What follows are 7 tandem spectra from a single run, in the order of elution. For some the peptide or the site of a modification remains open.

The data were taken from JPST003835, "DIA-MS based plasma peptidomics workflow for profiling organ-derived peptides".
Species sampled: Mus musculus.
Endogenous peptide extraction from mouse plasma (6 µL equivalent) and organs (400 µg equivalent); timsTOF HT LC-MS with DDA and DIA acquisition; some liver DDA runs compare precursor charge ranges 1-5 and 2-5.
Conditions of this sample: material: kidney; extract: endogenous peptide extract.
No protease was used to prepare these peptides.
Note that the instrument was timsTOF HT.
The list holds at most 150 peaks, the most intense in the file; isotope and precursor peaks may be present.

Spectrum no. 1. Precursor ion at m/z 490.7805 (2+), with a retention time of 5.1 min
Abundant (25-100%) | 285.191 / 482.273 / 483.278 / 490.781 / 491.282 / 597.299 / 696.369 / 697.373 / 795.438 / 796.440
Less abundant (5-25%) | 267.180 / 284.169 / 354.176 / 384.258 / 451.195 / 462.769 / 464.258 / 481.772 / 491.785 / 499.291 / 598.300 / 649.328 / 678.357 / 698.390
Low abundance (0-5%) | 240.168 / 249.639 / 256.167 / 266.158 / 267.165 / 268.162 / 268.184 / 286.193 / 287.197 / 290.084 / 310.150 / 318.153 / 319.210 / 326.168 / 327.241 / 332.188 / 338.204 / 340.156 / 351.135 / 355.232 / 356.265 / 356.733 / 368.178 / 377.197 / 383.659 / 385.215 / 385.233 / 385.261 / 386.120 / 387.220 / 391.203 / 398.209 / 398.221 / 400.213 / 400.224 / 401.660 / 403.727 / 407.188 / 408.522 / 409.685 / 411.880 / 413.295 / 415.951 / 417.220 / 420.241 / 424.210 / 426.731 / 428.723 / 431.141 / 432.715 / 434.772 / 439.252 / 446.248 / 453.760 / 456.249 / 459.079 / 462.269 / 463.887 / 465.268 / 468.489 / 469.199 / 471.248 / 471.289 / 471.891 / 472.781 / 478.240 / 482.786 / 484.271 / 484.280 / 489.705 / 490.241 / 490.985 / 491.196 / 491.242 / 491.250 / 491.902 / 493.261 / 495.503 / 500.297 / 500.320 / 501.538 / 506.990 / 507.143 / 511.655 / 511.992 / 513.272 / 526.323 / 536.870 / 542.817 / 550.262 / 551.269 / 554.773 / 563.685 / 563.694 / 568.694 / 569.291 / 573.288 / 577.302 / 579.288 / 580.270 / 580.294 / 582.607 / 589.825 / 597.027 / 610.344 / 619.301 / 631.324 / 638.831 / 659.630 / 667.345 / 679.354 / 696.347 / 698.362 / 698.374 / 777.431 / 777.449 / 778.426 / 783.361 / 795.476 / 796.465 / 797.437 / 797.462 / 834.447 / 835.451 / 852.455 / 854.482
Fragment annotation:
mz,ion
267.180,b(3)-H2O
268.162,b(3)-NH3
268.184,b(3)-H2O+i
284.169,y(2)
285.191,b(3)
286.193,b(3)+i
327.241,int. KVV
356.265,a(4)
384.258,b(4)
385.215,y(3)
385.261,b(4)+i
398.221,y(7)^2
451.195,int. DPTH
453.760,y(8)-NH3^2
462.269,y(8)^2
464.258,y(4)-H2O
471.289,a(5)
481.772,precursor-H2O^2
482.273,y(4)
483.278,y(4)+i
484.280,y(4)+2i
490.781,precursor^2
499.291,b(5)
500.297,b(5)+i
579.288,y(5)-H2O
580.270,y(5)-NH3
597.299,y(5)
598.300,y(5)+i
678.357,y(6)-H2O
679.354,y(6)-H2O+i
696.369,y(6)
697.373,y(6)+i
698.374,y(6)+2i
777.431,y(7)-H2O
795.438,y(7)
796.440,y(7)+i
797.437,y(7)+2i
834.447,b(8)
835.451,b(8)+i
Match: GKVVDPTHK
Match probability: 0.99
Molecular formula: C43H73N13O13; Calculated monoisotopic mass: 979.5451 Da; Precursor error: +1.4 ppm; Share of listed intensity explained: 69%; Bonds covered: 8 of 8

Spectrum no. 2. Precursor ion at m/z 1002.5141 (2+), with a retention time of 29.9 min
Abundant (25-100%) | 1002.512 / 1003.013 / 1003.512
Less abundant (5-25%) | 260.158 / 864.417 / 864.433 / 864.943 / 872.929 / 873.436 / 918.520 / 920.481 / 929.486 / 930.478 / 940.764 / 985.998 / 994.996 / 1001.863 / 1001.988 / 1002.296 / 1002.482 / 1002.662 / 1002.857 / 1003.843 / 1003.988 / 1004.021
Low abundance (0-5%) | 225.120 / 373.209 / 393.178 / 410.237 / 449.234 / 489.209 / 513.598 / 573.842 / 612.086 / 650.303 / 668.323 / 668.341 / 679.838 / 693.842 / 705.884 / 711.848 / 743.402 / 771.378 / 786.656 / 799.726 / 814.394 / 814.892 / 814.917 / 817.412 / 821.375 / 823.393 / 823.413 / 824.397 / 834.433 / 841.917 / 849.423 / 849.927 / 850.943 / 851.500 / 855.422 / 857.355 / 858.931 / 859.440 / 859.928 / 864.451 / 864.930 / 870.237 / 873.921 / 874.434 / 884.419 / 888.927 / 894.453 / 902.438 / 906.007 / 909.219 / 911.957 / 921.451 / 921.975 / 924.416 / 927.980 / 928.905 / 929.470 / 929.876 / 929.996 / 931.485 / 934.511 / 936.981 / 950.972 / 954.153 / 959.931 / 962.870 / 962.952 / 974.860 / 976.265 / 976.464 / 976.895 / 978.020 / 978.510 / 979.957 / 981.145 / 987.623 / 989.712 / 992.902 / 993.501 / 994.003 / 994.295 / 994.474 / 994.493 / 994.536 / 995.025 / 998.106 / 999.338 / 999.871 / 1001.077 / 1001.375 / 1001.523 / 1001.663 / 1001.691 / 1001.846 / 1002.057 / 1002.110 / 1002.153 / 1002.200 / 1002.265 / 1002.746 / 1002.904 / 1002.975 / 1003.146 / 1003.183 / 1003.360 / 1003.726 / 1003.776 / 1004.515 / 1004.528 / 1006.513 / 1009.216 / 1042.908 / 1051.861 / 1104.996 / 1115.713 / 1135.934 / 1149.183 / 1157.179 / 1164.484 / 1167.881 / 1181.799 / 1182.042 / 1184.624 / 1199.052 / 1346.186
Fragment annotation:
mz,ion
260.158,y(2)
393.178,b(4)
814.394,b(16)-H2O^2
814.892,b(16)-NH3^2
823.393,b(16)^2
864.417,b(17)-NH3^2
872.929,b(17)^2
873.436,b(17)^2+i
874.434,a(9)
884.419,b(9)-H2O
902.438,b(9)
929.470,b(18)^2
993.501,precursor-H2O^2
994.003,precursor-H2O^2+i
1002.512,precursor^2
Match: ASFSQGPINSANRDISVLQ
Match probability: 0.85
Molecular formula: C85H138N26O30; Calculated monoisotopic mass: 2003.0072 Da; Precursor error: +3.2 ppm; Share of listed intensity explained: 18%; Bonds covered: 5 of 18; Organism: Mus musculus

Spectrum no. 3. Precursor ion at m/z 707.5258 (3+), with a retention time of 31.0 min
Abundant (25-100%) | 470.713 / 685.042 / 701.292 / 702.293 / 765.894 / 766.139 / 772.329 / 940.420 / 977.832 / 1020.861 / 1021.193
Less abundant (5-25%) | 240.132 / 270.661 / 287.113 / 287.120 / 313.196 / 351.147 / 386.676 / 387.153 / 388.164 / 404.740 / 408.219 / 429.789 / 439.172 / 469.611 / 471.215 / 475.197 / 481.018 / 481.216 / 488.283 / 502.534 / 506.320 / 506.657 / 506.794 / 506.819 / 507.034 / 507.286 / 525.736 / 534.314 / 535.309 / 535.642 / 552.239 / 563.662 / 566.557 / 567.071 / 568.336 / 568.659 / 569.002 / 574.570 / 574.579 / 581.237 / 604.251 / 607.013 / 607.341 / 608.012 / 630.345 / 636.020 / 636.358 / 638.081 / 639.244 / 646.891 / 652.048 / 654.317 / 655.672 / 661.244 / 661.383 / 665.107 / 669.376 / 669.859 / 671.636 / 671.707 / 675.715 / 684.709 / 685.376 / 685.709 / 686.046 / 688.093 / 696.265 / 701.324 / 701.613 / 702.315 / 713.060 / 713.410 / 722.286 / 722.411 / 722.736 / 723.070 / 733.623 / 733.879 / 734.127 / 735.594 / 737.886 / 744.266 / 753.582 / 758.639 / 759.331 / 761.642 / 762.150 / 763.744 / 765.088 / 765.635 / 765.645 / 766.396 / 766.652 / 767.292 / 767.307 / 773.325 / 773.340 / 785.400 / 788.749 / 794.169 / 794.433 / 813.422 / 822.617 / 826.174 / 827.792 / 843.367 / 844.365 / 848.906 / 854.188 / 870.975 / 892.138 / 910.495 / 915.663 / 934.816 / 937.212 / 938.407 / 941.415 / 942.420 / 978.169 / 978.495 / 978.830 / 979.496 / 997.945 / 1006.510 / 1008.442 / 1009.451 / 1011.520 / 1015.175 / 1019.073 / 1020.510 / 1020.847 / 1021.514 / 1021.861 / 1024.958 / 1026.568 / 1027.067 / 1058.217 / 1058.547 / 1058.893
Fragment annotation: none made
Match: no peptide assigned

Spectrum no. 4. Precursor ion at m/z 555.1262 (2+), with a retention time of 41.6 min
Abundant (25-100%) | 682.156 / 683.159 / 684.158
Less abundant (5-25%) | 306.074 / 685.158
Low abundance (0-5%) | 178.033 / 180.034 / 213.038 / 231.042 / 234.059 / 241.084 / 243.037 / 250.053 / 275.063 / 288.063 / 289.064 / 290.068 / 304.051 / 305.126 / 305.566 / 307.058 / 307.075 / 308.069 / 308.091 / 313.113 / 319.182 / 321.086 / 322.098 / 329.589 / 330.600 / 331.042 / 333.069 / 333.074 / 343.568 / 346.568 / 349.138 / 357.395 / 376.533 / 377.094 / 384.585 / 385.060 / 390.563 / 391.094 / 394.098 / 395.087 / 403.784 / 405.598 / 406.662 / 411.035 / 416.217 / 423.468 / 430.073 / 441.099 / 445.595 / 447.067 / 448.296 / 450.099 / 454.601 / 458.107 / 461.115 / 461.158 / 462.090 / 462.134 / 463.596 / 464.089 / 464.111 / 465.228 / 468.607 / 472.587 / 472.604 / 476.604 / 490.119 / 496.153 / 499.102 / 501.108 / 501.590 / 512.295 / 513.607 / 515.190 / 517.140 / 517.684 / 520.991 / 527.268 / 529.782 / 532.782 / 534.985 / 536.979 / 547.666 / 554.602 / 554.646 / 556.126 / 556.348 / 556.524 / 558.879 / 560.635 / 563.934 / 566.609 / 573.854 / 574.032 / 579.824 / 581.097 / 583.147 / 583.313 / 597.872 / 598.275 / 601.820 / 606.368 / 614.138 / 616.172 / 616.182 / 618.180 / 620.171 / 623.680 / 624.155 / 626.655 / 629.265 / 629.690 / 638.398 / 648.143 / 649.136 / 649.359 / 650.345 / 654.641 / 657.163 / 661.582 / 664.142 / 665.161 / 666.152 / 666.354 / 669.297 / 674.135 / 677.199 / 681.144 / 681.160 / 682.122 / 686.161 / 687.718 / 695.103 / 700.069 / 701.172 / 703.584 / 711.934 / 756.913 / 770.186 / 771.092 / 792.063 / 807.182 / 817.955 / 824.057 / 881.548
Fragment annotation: none made
Match: no peptide assigned

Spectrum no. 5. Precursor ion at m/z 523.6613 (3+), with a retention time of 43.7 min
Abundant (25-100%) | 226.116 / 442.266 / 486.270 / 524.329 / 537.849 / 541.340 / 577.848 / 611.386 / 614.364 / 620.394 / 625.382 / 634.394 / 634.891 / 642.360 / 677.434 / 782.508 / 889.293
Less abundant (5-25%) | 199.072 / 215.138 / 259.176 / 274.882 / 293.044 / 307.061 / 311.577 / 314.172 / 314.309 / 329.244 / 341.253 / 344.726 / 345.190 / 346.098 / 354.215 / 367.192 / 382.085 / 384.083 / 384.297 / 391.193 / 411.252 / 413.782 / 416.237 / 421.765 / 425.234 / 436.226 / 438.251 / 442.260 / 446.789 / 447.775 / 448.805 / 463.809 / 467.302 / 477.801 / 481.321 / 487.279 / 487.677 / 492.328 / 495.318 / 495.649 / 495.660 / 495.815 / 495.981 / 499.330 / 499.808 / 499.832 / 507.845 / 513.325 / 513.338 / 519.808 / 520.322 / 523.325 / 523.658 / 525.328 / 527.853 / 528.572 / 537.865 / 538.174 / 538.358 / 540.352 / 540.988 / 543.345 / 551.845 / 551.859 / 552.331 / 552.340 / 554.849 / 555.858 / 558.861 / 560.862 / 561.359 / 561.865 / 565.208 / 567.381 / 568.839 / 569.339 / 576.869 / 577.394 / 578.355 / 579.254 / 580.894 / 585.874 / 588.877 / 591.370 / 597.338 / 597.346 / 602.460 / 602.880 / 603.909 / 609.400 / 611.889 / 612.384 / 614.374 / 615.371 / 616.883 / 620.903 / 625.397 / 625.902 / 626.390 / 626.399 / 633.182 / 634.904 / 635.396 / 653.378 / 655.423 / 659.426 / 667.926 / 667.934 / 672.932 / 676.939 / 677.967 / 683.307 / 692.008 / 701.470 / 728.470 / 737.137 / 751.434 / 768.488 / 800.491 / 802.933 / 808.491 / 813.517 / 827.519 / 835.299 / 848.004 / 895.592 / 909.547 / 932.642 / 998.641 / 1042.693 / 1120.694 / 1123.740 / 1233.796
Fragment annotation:
mz,ion
215.138,a(2)
314.172,b(3)
425.234,b(4)-NH3
442.266,b(4)
513.338,a(5)
520.322,y(5)
541.340,b(5)
551.859,b(11)-H2O^2
552.340,b(11)-NH3^2
555.858,y(11)-NH3^2
560.862,b(11)^2
625.382,b(12)-H2O^2
634.394,b(12)^2
634.891,b(12)^2+i
635.396,b(12)^2+2i
655.423,y(13)-NH3^2
782.508,b(7)
895.592,b(8)
1120.694,b(11)
Match: EIAKVIKLPGAFILG
Match probability: 0.55

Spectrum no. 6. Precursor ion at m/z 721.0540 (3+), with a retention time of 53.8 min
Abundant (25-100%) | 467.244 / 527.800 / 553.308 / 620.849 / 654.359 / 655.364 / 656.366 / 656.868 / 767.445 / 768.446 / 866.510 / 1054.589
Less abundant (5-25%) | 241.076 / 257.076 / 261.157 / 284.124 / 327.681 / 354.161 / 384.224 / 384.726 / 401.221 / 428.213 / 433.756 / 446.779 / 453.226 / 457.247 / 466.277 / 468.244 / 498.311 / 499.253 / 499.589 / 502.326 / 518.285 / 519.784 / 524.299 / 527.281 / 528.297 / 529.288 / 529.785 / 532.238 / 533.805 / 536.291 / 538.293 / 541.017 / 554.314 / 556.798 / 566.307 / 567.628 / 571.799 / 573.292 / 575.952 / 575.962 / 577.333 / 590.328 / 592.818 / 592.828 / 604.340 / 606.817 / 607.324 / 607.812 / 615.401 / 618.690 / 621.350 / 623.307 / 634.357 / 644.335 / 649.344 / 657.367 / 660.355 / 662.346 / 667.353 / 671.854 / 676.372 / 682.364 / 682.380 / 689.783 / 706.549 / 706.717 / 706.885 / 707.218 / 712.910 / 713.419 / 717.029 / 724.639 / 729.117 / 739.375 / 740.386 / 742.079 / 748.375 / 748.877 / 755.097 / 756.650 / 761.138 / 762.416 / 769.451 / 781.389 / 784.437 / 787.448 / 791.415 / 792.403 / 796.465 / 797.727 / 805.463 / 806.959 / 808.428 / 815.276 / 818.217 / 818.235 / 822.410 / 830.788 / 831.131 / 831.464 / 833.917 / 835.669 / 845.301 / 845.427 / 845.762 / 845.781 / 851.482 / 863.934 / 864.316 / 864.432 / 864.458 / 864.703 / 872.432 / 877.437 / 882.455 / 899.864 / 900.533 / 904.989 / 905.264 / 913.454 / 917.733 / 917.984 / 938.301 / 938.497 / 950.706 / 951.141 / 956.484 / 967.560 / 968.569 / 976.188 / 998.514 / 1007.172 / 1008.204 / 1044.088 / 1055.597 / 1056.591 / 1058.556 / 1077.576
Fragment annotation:
mz,ion
654.359,y(5)
655.364,y(5)+i
767.445,y(6)
768.446,y(6)+i
769.451,y(6)+2i
845.427,b(7)-H2O
1054.589,y(9)
1055.597,y(9)+i
1056.591,y(9)+2i
Match: LWFM[Oxidation]LVGFPISSLYPYLV
Match probability: 0.30

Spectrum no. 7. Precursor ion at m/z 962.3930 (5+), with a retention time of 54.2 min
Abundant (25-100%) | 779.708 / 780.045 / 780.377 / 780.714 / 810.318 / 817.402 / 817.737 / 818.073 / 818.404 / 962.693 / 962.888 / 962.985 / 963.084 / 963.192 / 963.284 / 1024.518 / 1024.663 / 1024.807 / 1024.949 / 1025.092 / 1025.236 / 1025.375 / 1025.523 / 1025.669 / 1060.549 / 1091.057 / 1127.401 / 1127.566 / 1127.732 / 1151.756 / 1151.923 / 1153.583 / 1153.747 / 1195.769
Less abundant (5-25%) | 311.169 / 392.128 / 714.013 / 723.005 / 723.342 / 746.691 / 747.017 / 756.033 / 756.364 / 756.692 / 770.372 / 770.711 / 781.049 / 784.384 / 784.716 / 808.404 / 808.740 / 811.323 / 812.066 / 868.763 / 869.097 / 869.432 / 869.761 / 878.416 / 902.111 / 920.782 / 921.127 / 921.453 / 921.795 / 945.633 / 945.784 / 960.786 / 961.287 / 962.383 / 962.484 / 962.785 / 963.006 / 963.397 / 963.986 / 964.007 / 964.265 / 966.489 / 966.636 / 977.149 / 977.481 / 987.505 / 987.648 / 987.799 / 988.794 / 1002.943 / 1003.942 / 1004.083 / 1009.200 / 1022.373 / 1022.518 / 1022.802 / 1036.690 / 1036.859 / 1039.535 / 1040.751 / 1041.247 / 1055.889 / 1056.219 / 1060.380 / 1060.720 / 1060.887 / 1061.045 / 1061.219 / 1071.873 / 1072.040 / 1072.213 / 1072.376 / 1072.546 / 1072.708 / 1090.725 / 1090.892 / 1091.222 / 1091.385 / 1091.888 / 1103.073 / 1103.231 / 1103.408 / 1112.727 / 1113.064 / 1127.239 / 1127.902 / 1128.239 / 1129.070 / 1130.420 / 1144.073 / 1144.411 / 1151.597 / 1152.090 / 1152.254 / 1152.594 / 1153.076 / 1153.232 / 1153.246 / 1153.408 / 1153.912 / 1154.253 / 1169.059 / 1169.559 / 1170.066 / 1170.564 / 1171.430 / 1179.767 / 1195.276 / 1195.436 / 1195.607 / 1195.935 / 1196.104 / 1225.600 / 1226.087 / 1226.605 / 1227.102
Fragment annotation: none made
Match: unknown